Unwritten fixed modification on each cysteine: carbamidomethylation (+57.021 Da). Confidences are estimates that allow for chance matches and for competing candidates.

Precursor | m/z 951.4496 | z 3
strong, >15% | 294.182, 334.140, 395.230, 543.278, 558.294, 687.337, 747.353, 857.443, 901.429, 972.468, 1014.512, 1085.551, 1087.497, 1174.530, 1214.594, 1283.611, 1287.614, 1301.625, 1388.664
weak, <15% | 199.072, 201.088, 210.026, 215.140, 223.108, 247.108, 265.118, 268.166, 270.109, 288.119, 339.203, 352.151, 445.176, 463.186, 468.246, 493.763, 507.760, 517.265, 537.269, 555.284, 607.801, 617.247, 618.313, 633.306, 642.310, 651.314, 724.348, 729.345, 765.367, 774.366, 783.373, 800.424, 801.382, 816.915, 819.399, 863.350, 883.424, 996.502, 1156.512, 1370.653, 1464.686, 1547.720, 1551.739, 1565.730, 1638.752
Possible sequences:
1) KGTTETEPGLAESYTISDDGLEYTFK	0.99
Chemical formula: C125H190N28O48 | Error: -0.6 ppm | Bond coverage: 19 of 25 | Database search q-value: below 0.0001 | Observed mass: 2851.327 Da
Peaks accounted for: y2 (294.182), y3 (395.230), y4 (558.294), y5 (687.337), y6 (800.424), y7 (857.443), y8 (972.468), y9 (1087.497), y10 (1174.530), y11 (1287.614), y12 (1388.664), y13 (1551.739), y14 (1638.752), b5 (517.265), b6 (618.313), b7 (747.353), b9 (901.429), b10 (1014.512), b10++ (507.760), b11 (1085.551), b11++ (543.278), b12 (1214.594), b12++ (607.801), b13 (1301.625), b13++ (651.314), b14 (1464.686), b15 (1565.730), b15++ (783.373), b17++ (883.424), y10-H2O (1156.512), y12-H2O (1370.653), b7-H2O (729.345), b10-H2O (996.502), b13-H2O++ (642.310), b15-H2O (1547.720), b15-H2O++ (774.366), int(AE) (201.088), int(TI) (215.140), int(YT-H2O) (247.108), int(YT) (265.118), int(PGL) (268.166), int(AES-H2O) (270.109), int(AES) (288.119), int(SYT-H2O) (334.140), int(PGLA) (339.203), int(SYT) (352.151), int(PGLAE) (468.246)

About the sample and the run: Digestion enzyme: trypsin. Note that the instrument was Q Exactive.